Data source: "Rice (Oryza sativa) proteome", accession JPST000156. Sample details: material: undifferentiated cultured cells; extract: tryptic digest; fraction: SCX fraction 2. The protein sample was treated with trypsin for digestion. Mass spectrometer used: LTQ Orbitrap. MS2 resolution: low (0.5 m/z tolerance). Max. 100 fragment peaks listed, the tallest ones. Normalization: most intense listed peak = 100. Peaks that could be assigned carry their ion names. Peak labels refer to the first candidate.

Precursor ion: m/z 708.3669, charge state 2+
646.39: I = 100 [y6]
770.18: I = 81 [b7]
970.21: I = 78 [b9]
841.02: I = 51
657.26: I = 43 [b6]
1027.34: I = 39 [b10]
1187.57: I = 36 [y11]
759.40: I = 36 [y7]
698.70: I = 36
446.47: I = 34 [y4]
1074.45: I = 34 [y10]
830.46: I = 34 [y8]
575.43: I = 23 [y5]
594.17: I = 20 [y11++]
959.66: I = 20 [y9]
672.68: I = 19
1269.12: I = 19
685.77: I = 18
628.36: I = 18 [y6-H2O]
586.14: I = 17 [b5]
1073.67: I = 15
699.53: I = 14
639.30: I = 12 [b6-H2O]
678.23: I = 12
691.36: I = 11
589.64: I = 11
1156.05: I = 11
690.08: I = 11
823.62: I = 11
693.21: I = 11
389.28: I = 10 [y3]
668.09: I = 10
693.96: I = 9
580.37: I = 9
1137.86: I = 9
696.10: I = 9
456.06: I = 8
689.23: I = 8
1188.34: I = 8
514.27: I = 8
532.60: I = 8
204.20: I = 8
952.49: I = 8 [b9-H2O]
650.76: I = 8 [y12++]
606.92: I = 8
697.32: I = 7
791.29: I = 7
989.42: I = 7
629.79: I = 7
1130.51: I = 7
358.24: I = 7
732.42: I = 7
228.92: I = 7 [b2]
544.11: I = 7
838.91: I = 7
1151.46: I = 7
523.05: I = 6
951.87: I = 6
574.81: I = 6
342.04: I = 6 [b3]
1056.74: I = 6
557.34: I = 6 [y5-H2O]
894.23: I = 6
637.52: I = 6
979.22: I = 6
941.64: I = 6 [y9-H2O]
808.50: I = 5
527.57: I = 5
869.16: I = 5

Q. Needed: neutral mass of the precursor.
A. That works out to 1414.719 Da: (m/z − 1.00728) × 2.

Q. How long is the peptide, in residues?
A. The peptide has 13 residues.

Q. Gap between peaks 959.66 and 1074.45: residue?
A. Here the gap is 114.79, a match for aspartate (D) with its residue mass of 115.03.

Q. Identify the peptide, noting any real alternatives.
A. DIIDEAIAEGELK
Reliability: very strong, 99%

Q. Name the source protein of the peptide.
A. DnaJ homolog, subfamily C, member 9 (Os02g0195800, A0A0P0VFW3), residues 175 to 187.

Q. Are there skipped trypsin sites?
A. No site was missed.